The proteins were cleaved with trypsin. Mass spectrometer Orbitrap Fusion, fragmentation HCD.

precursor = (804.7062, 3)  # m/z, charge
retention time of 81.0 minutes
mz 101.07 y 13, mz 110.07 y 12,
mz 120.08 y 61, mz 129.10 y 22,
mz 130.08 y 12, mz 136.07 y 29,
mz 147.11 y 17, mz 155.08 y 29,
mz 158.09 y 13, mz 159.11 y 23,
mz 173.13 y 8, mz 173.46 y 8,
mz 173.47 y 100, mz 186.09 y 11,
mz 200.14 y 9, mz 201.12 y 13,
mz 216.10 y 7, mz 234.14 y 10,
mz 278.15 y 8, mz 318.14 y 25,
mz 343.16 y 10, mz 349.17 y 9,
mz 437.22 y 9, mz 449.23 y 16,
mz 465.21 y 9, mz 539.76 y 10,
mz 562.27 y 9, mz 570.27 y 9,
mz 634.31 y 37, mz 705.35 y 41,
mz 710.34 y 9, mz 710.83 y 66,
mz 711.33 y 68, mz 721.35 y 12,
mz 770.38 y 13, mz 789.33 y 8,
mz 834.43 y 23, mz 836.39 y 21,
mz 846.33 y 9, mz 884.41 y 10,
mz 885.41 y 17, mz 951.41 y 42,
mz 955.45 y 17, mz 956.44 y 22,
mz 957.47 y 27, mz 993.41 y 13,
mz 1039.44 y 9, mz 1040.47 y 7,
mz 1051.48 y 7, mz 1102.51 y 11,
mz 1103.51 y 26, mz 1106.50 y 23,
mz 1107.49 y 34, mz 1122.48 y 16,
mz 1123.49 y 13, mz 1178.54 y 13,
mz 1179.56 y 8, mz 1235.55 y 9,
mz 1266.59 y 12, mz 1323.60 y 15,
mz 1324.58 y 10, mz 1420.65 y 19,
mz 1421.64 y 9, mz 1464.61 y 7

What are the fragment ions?
y1 +K = 147.11, y2 +S = 234.14, y4 +SQ = 449.23, y6 +GQ = 634.31, y7 +A = 705.35, y8 +M = 836.39, y9 +D = 951.41, y11 +GV = 1107.49, y12 +A = 1178.54, y14^2 +LQ = 710.34, y19^2 = 1040.47, b7 = 846.33, b8 +F = 993.41, b9 +L = 1106.50, y1-18 = 129.10, y1-17 = 130.08, int(AGVD) = 343.16, imm. Q = 101.07, imm. H = 110.07, imm. F = 120.08

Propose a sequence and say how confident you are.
{"FGQDFNHFLQAGVDMAGQSQSK": "99%"}

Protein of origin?
Talin-1 isoform X1 (ROHU_010429, A0A498LW71), residues 1258 to 1279; it is shared, with other genes numbering 1.

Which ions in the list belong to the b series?
b7, b8 and b9.